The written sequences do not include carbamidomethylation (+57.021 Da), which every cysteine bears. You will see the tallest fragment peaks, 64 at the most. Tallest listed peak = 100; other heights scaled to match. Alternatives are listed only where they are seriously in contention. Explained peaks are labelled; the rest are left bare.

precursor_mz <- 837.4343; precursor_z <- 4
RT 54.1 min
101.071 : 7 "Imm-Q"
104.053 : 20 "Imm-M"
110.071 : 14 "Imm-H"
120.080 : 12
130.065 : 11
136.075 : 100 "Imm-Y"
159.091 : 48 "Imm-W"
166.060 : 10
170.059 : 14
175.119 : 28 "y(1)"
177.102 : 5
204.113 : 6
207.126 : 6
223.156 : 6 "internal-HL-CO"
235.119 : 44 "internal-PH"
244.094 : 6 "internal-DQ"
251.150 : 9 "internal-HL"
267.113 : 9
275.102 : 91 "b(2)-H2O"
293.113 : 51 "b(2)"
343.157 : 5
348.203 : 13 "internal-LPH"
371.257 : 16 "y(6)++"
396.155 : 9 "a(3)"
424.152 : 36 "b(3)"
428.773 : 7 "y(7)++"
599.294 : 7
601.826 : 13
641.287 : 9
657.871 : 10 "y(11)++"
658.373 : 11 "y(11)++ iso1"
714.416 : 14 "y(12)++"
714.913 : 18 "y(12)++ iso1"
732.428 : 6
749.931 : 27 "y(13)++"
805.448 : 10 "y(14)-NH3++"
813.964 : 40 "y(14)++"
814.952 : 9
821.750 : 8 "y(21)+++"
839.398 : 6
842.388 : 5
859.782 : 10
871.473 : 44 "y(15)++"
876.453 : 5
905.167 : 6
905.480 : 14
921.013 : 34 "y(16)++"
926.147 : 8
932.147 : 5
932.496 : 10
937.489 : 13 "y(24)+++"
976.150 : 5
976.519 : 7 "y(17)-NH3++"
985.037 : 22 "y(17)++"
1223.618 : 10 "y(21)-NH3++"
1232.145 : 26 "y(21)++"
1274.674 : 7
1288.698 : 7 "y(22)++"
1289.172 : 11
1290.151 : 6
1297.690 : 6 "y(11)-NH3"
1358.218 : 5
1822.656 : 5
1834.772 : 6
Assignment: (ac)-SYMLPHLHNGWQVDQAILSEEDRVVVIR
How sure: 0.99
PTMs: acetylation on the N-terminus
Molecular formula: C149H232N42O44S
Monoisotopic mass: 3345.6928 Da
Error: +4.6 ppm
Intensity explained: 77%
Cleavages seen: 15 of 27
Species: Homo sapiens
Stretches of unproven order: S1-Y2, P5-H6, H8-W11, L18-E21, R23-I27

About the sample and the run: Sample from Homo sapiens. The peptides result from digestion with trypsin. Instrument = LTQ Orbitrap Velos; fragmentation = HCD.